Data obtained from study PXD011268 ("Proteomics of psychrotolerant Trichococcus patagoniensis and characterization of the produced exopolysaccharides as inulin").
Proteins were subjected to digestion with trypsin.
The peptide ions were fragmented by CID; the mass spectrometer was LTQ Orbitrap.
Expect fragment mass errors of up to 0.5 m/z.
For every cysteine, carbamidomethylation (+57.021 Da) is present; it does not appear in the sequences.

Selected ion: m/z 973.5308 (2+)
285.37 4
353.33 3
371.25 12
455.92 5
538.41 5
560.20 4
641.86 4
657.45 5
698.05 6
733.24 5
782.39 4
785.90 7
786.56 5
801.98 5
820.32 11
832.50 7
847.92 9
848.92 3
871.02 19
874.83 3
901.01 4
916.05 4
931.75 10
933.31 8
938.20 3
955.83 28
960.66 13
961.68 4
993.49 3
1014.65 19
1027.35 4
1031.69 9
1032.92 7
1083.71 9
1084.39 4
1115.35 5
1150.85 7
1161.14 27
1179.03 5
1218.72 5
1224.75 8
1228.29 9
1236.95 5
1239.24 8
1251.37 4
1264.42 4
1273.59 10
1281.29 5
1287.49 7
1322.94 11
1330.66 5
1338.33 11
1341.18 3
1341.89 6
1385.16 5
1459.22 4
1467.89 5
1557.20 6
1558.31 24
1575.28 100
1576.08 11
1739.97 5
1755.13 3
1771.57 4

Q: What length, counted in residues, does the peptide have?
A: Its length is 18 residues.

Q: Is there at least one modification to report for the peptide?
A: No reportable modification.

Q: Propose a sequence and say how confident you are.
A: AYPVELLDIFGSNGVPVR
Confidence: very high, 99%

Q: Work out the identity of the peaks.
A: y(3)-18 (353.33), y(3) (371.25), b(5) (560.20), b(7) (786.56), y(17)^2+ (938.20), b(9) (1014.65), b(11) (1218.72), y(12) (1273.59), b(17)-17 (1755.13)

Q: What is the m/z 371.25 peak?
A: The m/z 371.25 peak is y(3), meaning the last 3 residues (PVR), charge 1+.

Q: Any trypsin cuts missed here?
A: No missed cleavages.

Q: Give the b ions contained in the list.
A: b5, b7, b9 and b11.